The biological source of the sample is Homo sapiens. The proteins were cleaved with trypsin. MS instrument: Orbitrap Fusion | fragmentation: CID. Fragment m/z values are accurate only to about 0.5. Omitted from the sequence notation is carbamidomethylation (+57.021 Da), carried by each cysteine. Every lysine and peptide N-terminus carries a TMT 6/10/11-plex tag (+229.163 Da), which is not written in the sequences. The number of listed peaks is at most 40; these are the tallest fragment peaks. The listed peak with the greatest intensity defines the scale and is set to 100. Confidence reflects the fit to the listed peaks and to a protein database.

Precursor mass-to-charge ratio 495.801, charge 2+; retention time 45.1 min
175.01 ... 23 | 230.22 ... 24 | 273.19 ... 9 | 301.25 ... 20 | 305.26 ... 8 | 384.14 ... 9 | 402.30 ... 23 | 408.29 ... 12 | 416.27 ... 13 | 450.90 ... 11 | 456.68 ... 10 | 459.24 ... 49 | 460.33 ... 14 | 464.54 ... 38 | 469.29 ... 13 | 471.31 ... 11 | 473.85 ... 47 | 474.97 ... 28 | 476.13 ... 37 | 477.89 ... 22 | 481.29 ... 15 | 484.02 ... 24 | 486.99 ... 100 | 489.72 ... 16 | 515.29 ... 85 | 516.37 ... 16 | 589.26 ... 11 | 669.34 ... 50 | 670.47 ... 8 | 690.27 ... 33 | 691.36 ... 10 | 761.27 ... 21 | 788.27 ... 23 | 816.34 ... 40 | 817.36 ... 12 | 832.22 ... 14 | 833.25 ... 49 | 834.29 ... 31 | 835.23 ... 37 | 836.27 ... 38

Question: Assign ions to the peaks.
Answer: y1 = 175.01, y4 = 476.13, y5 = 589.26, y6 = 690.27, b1 = 301.25, b2 = 402.30, b3 = 515.29, b5 = 669.34, b6 = 816.34, b2-18 = 384.14, a1 = 273.19, p-18^2 = 486.99, b3+i = 516.37, b5+i = 670.47, y6+i = 691.36, b6+i = 817.36

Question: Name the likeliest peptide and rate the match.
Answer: {"ATLPGFR": 0.98}

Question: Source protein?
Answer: Beta-galactoside alpha-2,6-sialyltransferase 1 (ST6GAL1, P15907), residues 396 to 402.

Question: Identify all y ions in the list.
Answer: y1, y4, y5 and y6.

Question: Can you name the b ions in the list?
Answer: b1, b2, b3, b5 and b6.

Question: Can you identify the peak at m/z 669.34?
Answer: The signal at m/z 669.34 is annotated b5: the first 5 residues (ATLPG), charge 1+.